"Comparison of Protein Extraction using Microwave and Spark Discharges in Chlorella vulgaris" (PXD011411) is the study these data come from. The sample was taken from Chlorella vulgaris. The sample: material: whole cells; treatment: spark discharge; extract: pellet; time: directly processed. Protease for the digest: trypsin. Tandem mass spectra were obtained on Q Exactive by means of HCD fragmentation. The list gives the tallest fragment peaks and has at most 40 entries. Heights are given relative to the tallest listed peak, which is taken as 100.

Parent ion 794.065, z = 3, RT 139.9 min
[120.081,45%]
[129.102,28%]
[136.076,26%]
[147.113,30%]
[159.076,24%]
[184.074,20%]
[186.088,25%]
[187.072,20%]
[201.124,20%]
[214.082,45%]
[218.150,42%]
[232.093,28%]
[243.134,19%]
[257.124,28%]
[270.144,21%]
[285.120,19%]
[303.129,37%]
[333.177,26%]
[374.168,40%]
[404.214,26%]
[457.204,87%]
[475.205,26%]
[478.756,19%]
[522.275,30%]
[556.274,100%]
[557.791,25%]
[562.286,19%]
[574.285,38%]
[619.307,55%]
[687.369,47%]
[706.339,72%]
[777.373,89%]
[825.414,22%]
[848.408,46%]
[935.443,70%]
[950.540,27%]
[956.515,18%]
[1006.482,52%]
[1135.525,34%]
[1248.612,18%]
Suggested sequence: (cam)-SSAATVLSSLSALEASAASGSAADAK
Estimated confidence: 0.75
Precursor neutral mass: 2379.173 Da
Fragment annotation:
129.102	y_1-H2O
147.113	y_1
159.076	internal-SA
187.072	internal-AD
201.124	y_2-NH3
214.082	b_2-H2O
218.150	y_2
232.093	b_2
243.134	internal-LE
285.120	b_3-H2O
303.129	b_3
333.177	y_3
374.168	b_4
404.214	y_4
457.204	b_5-H2O
556.274	b_6-H2O
562.286	y_6
574.285	b_6
619.307	y_7
687.369	b_7
706.339	y_8
777.373	y_9
848.408	y_10
935.443	y_11
956.515	b_10-H2O
1006.482	y_12
1135.525	y_13
1248.612	y_14